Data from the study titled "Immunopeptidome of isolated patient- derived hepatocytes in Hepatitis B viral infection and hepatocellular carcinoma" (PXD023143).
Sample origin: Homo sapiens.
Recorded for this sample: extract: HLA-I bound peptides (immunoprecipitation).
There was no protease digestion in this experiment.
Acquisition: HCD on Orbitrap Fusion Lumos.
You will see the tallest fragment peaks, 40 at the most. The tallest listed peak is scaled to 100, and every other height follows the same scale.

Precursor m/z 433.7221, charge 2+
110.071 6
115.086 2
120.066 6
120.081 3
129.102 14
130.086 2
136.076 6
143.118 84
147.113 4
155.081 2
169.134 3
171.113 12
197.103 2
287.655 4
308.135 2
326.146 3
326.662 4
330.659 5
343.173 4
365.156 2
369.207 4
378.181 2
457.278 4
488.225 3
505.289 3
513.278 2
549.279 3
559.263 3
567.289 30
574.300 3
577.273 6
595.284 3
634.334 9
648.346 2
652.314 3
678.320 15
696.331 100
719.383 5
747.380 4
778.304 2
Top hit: GIEGRYAT
Estimated probability: 99%
Lower-ranked matches: none close
Modified residues: none | Chemical formula: C37H59N11O13 | Calculated monoisotopic mass: 865.4294 Da | Bond coverage: 4 of 7 | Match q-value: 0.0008 | From protein: ATP synthase peripheral stalk subunit OSCP, mitochondrial (ATP5PO, P48047) | Species: Homo sapiens | Order taken from the database: G1-I2, G4-R5, Y6-A7
Peak labels:
  696.331 y6
  143.118 a2
  567.289 y5
  678.320 y6-H2O
  171.113 b2
  120.066 y1
  136.076 imm(Y)
  719.383 a7
  747.380 b7
  343.173 int(EGR)
  549.279 y5-H2O
  513.278 b5